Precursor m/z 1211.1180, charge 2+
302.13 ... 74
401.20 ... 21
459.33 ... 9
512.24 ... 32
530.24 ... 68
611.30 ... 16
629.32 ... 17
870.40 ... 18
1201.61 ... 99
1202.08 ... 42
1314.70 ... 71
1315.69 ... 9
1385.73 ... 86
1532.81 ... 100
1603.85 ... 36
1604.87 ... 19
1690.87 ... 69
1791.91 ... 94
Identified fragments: b3 (302.13); b4 (401.20); y4 (459.33); b5-H2O (512.24); b5 (530.24); b6-H2O (611.30); b6 (629.32); b9-H2O (870.40); y10 (1201.61); parent-NH3 2+ (1202.08); y11 (1314.70); y12 (1385.73); y13 (1532.81); y14 (1603.85); y15 (1690.87); y16 (1791.91)
ID: SVDVEVTSAFALNQEQQDKLAK at M+1 (0.90)
Mods: none; Formula: C104H170N28O38; Explained intensity: 97%; Residues the ladder does not order: S1-D3, N13-D18, K19-K22

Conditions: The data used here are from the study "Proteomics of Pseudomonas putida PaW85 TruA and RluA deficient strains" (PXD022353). Sample organism: Pseudomonas putida KT2440. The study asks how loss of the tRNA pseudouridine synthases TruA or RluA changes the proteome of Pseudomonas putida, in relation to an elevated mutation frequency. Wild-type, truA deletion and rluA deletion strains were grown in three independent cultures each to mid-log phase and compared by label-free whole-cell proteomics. The sample: strain: PaW85 (KT2440 isogenic); material: whole cells; genotype: rluA deletion; medium: M9 glucose + casamino acids; time: mid-log phase. Digestion was done with trypsin. Data acquired on LTQ Orbitrap XL.